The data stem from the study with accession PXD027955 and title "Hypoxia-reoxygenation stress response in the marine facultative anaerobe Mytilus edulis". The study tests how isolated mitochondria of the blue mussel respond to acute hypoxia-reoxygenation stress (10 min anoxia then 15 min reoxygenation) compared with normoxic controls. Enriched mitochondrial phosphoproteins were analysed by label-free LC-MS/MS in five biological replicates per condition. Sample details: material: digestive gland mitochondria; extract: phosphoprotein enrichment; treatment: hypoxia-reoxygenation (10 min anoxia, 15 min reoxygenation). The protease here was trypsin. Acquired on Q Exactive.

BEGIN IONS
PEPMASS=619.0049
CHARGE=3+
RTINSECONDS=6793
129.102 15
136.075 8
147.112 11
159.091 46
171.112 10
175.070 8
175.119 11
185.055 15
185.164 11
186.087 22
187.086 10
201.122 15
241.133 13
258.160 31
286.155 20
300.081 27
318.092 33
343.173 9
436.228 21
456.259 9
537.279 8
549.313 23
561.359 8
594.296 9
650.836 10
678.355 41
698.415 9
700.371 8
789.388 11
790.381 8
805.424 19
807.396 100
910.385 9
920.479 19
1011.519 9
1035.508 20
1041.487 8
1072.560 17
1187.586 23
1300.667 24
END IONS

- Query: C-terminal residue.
  Lysine, symbol K.

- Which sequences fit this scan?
  LGVWVLDGDTTHTSLLK
Reliability: 99%
Other possibilities: n/a

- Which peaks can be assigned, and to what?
  y1 +K (147.112), y5 (561.359), y6 +H (698.415), y10 (1072.560), y11 +D (1187.586), y11(2+) (594.296), y12 +L (1300.667), y12(2+) (650.836), y13(2+) +V (700.371), b2 +LG (171.112), b4 +VW (456.259), y1-H2O (129.102), internal-GVW (343.173), immonium W (159.091)

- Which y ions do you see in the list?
  y1, y5, y6, y10, y11, y12 and y13.

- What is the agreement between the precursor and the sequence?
  A theoretical m/z of 619.0035 puts the error at +2.2 ppm.

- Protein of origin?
  Dynein light intermediate chain (MEDL_25344, A0A8S3RSU2), residues 95 to 111.

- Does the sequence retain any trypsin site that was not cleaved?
  Missed sites: 0.